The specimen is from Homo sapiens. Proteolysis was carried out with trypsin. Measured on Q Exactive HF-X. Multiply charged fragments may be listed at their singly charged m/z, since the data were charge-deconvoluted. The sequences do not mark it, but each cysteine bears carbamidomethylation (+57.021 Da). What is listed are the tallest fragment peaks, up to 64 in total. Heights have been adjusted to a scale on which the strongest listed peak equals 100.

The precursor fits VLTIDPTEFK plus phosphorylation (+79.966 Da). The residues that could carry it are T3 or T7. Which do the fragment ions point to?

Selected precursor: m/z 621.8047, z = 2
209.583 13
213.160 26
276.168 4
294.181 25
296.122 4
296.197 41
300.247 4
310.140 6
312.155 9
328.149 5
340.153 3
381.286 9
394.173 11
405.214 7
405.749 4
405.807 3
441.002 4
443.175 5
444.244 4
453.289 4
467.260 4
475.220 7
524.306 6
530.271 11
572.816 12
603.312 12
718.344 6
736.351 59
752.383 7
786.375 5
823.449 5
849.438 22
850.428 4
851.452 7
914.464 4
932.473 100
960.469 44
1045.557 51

VLT(ph)IDPTEFK, with T3 as the site. Putting the modification on T3 matches b(3) at 394.173, y(6) at 736.351 and y(7) at 849.438; putting it on T7 does not.

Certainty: secure, 99%
Assigned peaks:
- y(2), 294.181
- y(6), 736.351
- y(7), 849.438
- b(2), 213.160
- b(3), 394.173
- y(2)-18, 276.168
- y(3)-18, 405.214
- y(5)-18, 603.312
- y(6)-18, 718.344
- y(8)-98, 932.473
- y(9)-98, 1045.557
- b(3)-98, 296.197
- b(5)-98, 524.306
- b(8)-98, 851.452
- p-98(2+), 572.816
- int. PTE-18, 310.140
- int. PTE, 328.149
- int. DPTE, 443.175
- int. PTEF, 475.220